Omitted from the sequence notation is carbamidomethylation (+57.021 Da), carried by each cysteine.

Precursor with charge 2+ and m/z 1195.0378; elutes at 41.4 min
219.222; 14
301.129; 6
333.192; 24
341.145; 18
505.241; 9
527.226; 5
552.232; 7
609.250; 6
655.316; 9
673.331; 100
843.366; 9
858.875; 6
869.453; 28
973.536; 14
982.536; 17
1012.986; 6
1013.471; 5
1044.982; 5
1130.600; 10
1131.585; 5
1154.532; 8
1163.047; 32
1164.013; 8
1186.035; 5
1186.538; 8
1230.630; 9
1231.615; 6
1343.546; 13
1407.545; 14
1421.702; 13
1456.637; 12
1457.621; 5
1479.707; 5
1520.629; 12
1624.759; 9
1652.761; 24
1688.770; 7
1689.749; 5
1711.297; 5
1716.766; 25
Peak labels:
ion	m/z
y2	333.19
y4	505.24
y6	673.33
y8	869.45
y9	982.54
y20 2+	1044.98
b2	301.13
b5	552.23
b6	609.25
b8	843.37
b13	1407.55
b14	1520.63
b16	1716.77
b16 2+	858.88
y6-H2O	655.32
y20-CH4SO 2+	1012.99
b13-CH4SO	1343.55
b14-CH4SO	1456.64
b16-CH4SO	1652.76
a16	1688.77
prec-CH4SO 2+	1163.05
prec-H2O 2+	1186.04
prec-NH3 2+	1186.54
PAGD internal	341.15
PAGDW internal	527.23
Matches:
#1 YHGGHGPHSTM(ox)NDLPVPAGDWK: fairly confident, 90%
Mods: oxidation on M11; Monoisotopic mass: 2388.0706 Da; Mass error: -4.0 ppm; Intensity explained: 77%; Backbone bonds with an ion: 9 of 21; Protein: RH19679p (COX7B, Q9VVG5)

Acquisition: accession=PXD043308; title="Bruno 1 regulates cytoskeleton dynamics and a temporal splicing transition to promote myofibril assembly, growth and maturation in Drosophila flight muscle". Sample source (organism): Drosophila melanogaster. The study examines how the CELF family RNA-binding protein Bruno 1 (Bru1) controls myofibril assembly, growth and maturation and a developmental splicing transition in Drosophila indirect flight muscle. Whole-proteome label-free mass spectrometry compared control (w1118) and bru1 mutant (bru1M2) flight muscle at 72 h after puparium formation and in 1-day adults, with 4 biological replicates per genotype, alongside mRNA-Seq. Sample conditions: material: flight muscle. The proteins had been digested by trypsin. The instrument in this experiment was Q Exactive HF; ions were fragmented by HCD.